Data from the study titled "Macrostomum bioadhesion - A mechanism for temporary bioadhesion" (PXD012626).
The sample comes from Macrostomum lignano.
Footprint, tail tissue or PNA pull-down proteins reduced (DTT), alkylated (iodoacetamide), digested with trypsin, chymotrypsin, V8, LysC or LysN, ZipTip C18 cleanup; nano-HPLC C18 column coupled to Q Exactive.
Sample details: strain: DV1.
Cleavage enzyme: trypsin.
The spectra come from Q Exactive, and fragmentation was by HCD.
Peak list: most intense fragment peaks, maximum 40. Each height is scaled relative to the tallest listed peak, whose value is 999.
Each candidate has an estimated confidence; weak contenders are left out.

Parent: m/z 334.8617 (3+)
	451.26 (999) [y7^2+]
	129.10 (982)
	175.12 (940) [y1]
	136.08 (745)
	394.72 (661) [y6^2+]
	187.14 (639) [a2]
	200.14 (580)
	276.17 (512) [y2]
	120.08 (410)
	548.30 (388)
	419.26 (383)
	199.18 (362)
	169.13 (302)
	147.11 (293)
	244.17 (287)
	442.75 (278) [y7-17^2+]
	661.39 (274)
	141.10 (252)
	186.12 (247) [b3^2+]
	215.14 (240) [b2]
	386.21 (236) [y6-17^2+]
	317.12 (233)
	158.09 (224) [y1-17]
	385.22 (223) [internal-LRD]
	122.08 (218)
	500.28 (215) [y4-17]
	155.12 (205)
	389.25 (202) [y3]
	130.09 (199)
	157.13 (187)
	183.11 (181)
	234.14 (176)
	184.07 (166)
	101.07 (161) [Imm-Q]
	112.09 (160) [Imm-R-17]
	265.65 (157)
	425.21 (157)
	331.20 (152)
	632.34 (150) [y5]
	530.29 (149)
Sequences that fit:
1. TLRDQLTR - very high
Precursor error: +1.5 ppm | Matched intensity: 45% | Cleavages seen: 6 of 7 | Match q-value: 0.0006 | Measured neutral mass: 1001.563 Da